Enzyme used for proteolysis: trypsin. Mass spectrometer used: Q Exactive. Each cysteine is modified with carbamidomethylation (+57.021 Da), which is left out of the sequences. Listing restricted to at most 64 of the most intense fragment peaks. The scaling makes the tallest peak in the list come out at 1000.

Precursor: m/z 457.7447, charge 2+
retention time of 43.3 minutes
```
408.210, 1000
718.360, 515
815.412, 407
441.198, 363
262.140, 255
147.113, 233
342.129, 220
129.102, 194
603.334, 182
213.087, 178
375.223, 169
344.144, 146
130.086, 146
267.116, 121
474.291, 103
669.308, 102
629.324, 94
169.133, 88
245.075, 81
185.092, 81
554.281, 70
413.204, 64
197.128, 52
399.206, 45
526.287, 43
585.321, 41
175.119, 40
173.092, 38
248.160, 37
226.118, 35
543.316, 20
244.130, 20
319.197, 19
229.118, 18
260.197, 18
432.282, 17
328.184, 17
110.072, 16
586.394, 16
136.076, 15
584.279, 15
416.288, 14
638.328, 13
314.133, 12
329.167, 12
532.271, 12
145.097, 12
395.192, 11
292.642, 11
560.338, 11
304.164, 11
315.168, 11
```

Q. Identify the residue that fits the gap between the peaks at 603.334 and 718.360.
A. The distance between the peaks is 115.026, which fits the residue mass of aspartate (D), 115.027.

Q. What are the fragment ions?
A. y1-H2O (129.102) | y1-NH3 (130.086) | y1 (147.113) | a2 (169.133) | int(PD-CO) (185.092) | b2 (197.128) | int(PD) (213.087) | int(EV) (229.118) | y2-H2O (244.130) | int(DE) (245.075) | y2 (262.140) | int(VID) (328.184) | int(PDE) (342.129) | int(DEV) (344.144) | y3 (375.223) | y7-H2O 2+ (399.206) | y7 2+ (408.210) | a4 (413.204) | b4 (441.198) | y4 (474.291) | int(PDEVI) (554.281) | y5-H2O (585.321) | y5 (603.334) | int(PDEVID) (669.308) | y6 (718.360) | y7 (815.412)

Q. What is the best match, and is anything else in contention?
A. VPDEVIDK
Match probability: 0.99

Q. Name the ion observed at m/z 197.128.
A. The peak at m/z 197.128 is the ion b2, which here means the first 2 residues (VP), charge 1+.

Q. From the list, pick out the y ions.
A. y1, y2, y3, y4, y5, y6 and y7.